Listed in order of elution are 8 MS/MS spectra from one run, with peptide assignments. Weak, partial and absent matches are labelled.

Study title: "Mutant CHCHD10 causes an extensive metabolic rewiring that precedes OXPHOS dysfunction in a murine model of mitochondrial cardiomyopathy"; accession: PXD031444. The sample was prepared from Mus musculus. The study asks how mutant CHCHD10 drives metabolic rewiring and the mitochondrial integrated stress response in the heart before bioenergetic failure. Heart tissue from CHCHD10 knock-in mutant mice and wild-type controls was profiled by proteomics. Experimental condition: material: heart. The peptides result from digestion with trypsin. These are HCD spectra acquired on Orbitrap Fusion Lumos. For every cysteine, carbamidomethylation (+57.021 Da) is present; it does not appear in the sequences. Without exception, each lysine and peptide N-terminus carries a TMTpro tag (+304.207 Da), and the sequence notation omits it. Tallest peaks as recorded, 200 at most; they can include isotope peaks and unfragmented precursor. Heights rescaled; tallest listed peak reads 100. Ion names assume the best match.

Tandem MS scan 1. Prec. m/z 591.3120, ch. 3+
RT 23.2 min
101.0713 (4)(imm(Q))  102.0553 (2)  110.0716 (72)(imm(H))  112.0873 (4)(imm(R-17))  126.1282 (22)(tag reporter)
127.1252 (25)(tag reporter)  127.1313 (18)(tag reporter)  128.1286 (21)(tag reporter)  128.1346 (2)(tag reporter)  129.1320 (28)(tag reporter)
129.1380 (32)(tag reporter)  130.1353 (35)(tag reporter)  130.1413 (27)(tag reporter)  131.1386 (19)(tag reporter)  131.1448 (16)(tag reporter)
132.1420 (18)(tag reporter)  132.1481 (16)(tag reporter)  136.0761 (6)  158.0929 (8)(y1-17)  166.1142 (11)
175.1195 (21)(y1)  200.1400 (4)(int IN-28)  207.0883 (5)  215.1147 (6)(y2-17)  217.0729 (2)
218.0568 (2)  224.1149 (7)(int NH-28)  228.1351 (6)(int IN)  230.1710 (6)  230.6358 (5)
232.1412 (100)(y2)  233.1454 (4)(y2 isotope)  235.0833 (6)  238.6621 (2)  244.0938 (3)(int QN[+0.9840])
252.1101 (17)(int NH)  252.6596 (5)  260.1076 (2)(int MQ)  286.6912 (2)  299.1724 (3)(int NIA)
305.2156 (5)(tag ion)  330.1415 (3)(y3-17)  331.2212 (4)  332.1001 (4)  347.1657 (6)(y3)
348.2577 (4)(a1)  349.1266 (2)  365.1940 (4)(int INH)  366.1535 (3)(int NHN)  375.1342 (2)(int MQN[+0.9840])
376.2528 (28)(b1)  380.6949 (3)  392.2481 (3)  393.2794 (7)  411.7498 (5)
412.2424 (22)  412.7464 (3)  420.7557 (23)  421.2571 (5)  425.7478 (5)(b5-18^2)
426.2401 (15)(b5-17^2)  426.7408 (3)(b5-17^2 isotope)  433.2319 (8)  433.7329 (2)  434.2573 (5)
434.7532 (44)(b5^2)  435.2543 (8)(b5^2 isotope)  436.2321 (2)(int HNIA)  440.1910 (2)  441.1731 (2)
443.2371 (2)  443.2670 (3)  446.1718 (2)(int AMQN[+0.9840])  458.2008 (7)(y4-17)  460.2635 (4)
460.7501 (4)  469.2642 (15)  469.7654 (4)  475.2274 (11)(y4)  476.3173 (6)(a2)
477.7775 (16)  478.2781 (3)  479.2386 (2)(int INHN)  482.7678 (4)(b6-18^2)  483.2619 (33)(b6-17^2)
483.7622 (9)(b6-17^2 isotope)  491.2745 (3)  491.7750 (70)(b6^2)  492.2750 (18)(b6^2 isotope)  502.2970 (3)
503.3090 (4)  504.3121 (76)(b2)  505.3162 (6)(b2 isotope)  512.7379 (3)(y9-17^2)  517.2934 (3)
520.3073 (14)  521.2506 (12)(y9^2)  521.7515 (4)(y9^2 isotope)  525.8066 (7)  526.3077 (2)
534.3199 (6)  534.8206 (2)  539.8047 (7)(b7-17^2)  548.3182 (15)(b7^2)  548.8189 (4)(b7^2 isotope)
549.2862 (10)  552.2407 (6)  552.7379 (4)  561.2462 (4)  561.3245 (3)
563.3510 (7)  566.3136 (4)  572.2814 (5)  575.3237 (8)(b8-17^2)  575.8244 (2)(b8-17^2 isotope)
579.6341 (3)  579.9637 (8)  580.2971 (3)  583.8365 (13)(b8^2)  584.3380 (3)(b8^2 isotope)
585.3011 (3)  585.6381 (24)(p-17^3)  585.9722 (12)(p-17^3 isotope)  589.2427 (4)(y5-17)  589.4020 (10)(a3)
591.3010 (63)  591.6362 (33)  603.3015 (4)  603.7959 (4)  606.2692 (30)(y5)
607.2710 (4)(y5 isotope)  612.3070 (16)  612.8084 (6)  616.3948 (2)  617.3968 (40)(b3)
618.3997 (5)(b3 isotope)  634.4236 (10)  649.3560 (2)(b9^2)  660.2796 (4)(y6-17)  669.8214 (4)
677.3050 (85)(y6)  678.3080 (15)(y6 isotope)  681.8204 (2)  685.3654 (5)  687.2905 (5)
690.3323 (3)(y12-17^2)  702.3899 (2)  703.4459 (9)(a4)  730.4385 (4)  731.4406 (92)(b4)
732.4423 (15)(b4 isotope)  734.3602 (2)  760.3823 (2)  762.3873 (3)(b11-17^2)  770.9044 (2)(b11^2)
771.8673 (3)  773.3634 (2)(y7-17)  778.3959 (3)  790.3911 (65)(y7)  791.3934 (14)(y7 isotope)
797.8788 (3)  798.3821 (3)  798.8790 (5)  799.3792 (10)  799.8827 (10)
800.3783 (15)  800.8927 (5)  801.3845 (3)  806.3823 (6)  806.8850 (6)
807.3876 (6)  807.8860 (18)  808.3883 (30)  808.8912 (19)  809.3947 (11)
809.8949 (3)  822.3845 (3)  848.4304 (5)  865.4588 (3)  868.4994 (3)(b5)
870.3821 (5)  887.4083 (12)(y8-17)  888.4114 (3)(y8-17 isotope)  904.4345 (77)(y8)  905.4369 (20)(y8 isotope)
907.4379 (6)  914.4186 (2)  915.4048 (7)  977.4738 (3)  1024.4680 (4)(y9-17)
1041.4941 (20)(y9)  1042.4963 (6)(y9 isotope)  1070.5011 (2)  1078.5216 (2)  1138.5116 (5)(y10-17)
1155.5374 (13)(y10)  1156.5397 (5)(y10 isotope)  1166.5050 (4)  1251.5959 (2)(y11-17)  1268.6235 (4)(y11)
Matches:
  AQINHNIAMQN[+0.9840]GR (99%)
Monoisotopic mass: 1770.9120 Da
From protein: Myozenin-2 (Myoz2, Q9JJW5)
Neutral mass: 1770.914 Da

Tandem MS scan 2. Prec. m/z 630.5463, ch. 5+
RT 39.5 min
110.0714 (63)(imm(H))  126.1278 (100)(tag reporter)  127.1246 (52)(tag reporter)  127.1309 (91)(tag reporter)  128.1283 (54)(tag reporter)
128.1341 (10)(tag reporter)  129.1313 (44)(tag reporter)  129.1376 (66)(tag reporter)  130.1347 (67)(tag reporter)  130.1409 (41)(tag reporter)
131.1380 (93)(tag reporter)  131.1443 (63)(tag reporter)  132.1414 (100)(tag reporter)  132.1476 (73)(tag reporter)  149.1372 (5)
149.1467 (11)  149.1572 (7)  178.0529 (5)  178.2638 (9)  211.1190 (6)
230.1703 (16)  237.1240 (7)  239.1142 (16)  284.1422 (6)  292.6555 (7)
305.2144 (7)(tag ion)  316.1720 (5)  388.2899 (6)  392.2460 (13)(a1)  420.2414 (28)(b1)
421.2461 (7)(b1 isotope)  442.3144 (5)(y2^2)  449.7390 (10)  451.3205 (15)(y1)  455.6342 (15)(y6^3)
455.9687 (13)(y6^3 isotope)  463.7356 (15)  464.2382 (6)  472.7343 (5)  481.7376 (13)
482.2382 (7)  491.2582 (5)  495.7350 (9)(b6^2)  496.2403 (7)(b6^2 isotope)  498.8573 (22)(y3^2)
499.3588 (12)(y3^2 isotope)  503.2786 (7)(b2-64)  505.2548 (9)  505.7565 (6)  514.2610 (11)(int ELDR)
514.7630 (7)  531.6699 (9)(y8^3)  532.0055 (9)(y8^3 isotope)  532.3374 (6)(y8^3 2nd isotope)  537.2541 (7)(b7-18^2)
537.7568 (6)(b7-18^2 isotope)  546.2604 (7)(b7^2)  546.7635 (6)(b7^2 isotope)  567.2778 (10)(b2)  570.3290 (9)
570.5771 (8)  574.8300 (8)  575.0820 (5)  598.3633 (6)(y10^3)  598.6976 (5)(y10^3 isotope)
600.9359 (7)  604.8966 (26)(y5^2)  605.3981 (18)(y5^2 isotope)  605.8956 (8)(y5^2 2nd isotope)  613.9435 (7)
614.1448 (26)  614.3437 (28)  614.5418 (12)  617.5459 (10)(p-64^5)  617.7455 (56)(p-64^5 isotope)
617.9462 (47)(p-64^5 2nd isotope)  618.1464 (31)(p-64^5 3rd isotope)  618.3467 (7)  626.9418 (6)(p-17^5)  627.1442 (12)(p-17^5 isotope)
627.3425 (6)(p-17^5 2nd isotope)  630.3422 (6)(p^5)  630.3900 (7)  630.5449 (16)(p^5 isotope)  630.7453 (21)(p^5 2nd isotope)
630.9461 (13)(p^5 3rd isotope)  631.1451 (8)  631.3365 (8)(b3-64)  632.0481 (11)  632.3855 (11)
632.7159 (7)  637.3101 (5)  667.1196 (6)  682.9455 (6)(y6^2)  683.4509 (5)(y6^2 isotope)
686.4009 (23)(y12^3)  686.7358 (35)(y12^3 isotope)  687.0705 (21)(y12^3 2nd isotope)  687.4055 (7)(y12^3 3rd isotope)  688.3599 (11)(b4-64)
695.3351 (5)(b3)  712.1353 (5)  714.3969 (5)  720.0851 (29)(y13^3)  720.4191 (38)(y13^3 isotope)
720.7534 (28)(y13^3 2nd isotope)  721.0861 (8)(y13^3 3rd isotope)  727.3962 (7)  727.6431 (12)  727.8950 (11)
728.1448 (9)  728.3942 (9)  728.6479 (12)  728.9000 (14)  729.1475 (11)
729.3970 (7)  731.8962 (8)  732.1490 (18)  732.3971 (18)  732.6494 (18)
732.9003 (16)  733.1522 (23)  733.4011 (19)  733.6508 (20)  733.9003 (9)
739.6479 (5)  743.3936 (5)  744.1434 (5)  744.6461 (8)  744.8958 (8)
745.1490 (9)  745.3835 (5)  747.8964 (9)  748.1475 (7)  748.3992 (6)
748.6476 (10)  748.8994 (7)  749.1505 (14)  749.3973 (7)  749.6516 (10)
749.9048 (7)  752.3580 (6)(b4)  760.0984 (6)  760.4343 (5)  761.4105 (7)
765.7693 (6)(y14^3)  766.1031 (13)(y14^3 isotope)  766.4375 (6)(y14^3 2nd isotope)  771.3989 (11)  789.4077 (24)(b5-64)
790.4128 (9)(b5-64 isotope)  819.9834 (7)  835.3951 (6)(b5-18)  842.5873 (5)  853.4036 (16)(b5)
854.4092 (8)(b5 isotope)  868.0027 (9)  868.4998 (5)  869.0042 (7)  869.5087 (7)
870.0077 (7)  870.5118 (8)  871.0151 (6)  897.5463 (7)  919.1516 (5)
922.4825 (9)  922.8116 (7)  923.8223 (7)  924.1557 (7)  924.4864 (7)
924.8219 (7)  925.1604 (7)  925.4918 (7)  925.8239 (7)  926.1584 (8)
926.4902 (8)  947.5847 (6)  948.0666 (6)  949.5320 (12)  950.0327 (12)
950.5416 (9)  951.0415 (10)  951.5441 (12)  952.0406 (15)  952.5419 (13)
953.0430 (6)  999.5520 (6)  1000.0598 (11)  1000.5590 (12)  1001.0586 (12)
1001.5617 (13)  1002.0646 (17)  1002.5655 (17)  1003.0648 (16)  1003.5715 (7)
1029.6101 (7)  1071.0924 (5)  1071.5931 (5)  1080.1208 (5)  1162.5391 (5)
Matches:
  DM[+15.9949]QGTHTYTAELDRPDIKK selected as M+1 (99%)
Monoisotopic mass: 3146.6852 Da
From protein: Nebulette (Nebl, Q0II04)
Neutral mass: 3147.695 Da (M+1 peak)

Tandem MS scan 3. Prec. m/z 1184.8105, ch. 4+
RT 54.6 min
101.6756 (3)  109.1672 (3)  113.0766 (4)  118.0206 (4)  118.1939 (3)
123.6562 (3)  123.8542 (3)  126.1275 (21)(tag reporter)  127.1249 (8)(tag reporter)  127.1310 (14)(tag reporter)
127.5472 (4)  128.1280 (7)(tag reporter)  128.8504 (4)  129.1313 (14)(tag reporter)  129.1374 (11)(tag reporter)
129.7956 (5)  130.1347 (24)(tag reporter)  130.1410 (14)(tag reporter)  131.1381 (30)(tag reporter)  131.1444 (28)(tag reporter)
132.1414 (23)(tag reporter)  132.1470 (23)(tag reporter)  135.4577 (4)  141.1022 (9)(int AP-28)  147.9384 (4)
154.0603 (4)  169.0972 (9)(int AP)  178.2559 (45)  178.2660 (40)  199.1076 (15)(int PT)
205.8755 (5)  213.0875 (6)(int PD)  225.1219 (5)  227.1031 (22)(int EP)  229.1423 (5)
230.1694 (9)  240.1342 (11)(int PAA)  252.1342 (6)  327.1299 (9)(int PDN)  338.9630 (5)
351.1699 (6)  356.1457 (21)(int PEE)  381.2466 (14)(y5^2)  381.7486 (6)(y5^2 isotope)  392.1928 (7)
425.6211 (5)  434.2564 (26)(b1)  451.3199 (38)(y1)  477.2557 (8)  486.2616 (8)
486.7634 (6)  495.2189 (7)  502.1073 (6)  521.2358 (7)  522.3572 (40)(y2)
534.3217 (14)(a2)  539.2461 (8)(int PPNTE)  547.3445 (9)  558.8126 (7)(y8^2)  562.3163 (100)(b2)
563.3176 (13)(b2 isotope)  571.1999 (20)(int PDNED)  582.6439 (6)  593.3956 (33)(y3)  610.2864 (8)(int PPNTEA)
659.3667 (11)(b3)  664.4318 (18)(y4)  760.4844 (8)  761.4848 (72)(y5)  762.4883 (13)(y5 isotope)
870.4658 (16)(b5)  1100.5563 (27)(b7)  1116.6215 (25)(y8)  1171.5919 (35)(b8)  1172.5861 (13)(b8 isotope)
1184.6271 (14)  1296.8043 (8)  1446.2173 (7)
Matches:
  EQPPNTEAPDNEDVDYEETTEEIDREPTAPEEPAAAK selected as M+1 (75%)
  EQPPNTEAPDN[+0.9840]EDVDYEETTEEIDREPTAPEEPAAAK (15%)
Either deamidation, or the instrument picked a heavier isotope.
Neutral mass: 4735.213 Da (M+1 peak)

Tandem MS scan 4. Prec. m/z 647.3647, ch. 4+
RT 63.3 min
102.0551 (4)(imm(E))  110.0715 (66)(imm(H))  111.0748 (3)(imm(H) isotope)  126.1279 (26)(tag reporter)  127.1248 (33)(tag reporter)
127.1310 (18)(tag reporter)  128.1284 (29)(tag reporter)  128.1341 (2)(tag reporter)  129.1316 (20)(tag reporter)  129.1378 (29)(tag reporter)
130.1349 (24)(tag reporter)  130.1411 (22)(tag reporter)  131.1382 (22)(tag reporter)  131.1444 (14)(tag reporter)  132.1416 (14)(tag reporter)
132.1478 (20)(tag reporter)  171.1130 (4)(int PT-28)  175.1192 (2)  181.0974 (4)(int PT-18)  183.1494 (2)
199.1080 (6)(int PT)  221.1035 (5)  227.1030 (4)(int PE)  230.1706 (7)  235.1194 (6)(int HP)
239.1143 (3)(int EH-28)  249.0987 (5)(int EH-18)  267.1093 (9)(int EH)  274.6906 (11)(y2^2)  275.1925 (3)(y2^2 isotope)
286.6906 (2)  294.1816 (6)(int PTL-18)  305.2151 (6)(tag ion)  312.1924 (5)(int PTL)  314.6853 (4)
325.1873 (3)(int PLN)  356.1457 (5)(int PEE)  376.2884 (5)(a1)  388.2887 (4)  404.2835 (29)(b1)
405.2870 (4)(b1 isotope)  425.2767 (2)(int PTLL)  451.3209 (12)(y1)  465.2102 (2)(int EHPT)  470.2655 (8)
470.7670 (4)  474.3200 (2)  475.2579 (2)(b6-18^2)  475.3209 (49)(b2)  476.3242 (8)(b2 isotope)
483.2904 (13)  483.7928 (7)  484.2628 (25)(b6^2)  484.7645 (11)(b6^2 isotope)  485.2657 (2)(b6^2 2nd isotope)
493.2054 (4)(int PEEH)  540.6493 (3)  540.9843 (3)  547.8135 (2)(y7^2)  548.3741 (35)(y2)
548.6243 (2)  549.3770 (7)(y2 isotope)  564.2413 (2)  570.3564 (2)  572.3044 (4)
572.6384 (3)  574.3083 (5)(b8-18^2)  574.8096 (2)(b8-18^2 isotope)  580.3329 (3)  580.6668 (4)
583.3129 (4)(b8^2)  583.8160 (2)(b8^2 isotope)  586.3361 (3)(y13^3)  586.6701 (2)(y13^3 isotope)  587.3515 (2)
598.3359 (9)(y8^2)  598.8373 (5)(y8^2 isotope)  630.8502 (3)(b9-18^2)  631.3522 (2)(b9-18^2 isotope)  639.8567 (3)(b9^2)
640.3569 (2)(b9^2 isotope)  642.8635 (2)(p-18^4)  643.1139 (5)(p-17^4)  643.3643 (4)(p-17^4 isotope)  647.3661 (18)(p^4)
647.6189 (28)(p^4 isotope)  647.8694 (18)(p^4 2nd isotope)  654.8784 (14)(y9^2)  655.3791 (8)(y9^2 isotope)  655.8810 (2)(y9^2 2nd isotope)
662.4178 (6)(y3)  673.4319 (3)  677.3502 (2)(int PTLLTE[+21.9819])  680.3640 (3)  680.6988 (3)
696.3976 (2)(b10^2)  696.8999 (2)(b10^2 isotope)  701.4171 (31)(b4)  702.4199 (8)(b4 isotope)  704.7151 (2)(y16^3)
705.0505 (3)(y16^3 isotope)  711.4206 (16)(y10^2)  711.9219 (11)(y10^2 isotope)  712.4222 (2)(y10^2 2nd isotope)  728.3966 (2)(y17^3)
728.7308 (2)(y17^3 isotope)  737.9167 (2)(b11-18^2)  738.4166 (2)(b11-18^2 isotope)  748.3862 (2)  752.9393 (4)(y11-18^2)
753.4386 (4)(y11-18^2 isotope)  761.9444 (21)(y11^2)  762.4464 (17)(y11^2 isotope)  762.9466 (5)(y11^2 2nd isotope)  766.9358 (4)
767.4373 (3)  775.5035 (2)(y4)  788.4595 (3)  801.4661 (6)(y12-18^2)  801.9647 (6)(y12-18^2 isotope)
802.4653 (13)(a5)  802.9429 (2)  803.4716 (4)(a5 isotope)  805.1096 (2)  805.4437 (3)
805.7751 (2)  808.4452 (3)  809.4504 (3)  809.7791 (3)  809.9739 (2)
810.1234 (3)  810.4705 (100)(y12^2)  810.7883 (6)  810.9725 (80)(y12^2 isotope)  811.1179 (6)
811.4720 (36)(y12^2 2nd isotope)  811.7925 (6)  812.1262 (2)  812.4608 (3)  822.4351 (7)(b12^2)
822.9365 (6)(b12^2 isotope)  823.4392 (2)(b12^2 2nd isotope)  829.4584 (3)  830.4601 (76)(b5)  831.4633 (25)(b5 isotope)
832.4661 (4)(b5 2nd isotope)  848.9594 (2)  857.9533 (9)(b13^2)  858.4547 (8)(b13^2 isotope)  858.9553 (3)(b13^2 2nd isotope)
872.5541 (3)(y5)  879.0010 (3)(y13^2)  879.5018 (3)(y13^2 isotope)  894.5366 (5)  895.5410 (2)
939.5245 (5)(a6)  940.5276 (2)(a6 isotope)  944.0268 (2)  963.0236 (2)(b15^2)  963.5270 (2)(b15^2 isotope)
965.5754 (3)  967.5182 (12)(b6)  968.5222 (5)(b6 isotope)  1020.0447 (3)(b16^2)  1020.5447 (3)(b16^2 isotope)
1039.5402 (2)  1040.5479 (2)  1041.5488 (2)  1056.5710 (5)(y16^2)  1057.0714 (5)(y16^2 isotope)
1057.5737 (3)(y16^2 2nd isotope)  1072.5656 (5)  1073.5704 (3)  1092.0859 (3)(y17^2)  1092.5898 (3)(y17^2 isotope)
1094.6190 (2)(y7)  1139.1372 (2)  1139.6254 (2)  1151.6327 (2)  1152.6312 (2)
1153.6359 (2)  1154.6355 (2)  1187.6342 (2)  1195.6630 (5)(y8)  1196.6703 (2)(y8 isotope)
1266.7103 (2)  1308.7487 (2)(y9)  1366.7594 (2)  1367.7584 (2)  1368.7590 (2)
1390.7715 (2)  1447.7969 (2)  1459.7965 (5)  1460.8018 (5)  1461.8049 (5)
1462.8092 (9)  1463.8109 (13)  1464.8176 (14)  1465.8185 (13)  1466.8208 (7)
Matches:
  VAPEEHPTLLTEAPLNPK plus a sodium ion in place of a proton (+21.982 Da), site not determined (90%)
Neutral mass: 2585.430 Da

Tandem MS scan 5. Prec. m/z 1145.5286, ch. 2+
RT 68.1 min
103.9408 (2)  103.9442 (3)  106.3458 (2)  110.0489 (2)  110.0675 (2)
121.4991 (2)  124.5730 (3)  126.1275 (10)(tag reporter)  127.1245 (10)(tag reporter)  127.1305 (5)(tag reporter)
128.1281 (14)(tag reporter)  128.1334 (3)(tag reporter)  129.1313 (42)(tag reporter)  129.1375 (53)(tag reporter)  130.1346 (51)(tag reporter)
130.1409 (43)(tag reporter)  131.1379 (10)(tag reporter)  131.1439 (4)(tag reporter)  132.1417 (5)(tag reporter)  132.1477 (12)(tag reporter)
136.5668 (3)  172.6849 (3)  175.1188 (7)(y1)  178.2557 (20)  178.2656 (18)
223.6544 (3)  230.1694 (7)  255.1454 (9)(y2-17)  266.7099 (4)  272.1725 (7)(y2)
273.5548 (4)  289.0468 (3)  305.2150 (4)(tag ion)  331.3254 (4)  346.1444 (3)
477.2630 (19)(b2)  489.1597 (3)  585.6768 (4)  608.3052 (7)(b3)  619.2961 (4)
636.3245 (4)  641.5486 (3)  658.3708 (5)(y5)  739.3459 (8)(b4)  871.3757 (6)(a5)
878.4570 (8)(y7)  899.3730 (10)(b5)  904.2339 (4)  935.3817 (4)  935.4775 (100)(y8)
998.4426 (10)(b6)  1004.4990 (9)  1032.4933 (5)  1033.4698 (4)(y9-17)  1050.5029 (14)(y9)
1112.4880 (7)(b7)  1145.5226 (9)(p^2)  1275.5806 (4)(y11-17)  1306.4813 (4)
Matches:
  GDMMCVNQN[+0.9840]GGYLCIPR (90%)
Monoisotopic mass: 2289.0335 Da
From protein: Fibulin-5 (Fbln5, Q9WVH9)
Neutral mass: 2289.043 Da

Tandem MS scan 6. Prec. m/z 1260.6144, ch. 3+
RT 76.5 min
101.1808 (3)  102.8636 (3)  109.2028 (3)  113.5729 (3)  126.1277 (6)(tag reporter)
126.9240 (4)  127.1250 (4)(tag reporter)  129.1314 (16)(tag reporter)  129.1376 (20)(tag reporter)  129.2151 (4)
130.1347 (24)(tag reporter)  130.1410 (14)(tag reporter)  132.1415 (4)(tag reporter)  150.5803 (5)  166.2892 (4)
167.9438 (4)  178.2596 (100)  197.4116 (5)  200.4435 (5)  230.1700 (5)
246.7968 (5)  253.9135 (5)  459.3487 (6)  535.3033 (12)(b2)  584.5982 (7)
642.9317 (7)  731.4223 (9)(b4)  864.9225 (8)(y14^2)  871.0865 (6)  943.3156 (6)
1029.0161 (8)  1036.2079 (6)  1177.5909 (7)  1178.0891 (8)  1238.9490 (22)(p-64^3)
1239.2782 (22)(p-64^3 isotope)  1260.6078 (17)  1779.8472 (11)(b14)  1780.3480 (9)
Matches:
  TEPVAEEGEDAVTM[+15.9949]LSAPEALTEEEQEELRR selected as M+1 (55%)
Neutral mass: 3778.821 Da (M+1 peak)

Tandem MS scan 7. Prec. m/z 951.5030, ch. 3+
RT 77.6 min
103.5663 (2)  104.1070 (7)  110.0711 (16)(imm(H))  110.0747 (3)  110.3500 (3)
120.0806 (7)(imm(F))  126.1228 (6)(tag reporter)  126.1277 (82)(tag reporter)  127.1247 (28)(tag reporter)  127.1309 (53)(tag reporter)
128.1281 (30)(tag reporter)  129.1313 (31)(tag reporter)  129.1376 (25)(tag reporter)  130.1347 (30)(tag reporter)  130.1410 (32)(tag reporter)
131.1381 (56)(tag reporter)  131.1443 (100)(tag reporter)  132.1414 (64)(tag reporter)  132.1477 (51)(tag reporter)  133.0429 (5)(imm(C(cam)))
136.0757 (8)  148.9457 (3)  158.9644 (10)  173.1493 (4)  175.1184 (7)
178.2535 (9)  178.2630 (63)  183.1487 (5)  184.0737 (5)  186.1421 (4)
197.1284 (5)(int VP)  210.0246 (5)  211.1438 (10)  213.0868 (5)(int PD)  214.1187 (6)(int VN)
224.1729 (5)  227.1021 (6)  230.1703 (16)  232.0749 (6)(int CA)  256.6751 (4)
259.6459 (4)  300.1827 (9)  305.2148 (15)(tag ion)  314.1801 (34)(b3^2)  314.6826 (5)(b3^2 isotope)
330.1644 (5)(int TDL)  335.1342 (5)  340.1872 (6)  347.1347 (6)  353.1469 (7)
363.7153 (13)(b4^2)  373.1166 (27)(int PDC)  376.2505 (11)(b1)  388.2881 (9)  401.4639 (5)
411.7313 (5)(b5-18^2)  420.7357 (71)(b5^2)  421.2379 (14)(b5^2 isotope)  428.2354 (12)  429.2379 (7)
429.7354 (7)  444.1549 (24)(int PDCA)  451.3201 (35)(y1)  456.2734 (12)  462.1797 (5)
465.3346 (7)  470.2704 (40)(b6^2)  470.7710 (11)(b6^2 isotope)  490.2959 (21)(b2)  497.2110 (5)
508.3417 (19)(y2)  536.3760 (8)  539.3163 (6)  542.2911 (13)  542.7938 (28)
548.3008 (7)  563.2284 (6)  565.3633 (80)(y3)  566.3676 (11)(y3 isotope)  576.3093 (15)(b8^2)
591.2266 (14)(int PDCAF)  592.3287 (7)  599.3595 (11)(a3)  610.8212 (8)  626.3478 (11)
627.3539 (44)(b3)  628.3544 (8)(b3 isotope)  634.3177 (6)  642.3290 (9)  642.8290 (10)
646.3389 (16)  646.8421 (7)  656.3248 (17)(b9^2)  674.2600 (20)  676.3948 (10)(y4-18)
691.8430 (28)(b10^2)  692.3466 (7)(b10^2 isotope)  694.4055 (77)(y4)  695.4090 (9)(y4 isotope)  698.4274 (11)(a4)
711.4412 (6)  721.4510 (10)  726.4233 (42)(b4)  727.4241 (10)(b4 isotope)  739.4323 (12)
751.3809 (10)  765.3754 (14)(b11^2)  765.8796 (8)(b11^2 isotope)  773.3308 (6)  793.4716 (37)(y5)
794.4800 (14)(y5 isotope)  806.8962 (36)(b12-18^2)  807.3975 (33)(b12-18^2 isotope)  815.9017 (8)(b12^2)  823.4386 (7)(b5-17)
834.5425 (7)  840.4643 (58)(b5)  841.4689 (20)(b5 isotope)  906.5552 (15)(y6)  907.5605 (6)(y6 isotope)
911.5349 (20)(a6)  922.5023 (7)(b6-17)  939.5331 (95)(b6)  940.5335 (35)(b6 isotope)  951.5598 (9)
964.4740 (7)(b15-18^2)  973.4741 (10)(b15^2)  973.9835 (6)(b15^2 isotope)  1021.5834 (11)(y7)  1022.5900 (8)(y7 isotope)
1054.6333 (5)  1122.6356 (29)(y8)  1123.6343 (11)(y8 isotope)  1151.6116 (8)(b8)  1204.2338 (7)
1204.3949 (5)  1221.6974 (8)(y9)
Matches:
  ANHVNVPDCAFTVTDLVEGGK selected as M+1 (99%)
Monoisotopic mass: 2850.4831 Da
From protein: Titin (Ttn, A2ASS6)
Neutral mass: 2851.487 Da (M+1 peak)

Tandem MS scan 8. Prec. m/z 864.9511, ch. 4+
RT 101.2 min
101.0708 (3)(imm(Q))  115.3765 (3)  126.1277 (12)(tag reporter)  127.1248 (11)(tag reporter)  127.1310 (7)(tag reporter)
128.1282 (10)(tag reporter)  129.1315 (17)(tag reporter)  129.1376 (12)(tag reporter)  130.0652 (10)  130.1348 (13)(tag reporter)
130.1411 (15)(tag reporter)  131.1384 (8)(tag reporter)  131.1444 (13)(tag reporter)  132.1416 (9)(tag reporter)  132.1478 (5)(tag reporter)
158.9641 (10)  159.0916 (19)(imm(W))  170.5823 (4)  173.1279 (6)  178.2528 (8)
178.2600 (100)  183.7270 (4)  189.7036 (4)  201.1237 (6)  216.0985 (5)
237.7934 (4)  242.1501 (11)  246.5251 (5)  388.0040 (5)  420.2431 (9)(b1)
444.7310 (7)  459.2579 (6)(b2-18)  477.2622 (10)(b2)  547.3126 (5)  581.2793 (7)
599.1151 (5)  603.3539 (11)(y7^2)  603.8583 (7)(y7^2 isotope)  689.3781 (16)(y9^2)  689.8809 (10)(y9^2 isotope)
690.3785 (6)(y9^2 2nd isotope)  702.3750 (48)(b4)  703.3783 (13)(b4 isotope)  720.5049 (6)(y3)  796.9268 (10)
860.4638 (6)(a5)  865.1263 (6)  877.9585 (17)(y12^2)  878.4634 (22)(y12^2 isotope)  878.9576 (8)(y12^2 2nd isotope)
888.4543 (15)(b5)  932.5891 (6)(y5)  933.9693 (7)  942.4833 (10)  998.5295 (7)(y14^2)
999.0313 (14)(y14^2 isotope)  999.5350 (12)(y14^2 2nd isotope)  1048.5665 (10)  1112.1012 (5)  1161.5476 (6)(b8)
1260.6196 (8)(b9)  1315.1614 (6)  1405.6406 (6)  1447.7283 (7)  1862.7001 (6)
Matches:
  DGPQWTDGVTVLQYVDGDLCPDKIR selected as M+1 (80%)
  DGPQWTDGVTVLQ[+0.9840]YVDGDLCPDKIR (15%)
Either deamidation, or the instrument picked a heavier isotope.
From protein: Cation-independent mannose-6-phosphate receptor (Igf2r, Q07113)
Neutral mass: 3455.775 Da (M+1 peak)